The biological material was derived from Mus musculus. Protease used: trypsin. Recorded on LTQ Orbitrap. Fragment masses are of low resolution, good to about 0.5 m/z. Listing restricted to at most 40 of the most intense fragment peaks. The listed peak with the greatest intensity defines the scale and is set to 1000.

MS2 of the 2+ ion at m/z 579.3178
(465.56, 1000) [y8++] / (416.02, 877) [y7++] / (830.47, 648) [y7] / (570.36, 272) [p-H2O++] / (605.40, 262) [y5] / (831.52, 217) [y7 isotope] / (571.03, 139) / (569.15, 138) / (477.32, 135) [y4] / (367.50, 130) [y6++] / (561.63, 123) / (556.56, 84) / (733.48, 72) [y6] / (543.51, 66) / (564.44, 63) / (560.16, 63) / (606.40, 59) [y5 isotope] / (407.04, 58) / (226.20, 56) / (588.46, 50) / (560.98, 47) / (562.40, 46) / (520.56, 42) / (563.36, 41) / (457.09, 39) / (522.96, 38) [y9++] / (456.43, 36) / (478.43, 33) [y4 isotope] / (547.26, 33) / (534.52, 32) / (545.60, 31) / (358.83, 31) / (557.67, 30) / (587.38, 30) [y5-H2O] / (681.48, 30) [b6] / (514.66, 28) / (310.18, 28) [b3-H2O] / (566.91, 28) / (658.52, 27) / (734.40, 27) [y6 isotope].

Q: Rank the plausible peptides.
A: LDVPKQSSQR (99%)

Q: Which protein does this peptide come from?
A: Actin-related protein 2/3 complex subunit 1B (Arpc1b, Q9WV32), residues 285 to 294; it is shared, with other genes numbering 1.

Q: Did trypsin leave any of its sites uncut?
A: Number missed: 1, directly after K5.

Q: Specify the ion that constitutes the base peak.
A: The ion observed at m/z 465.56 is y8++. It represents the last 8 residues (VPKQSSQR), charge 2+.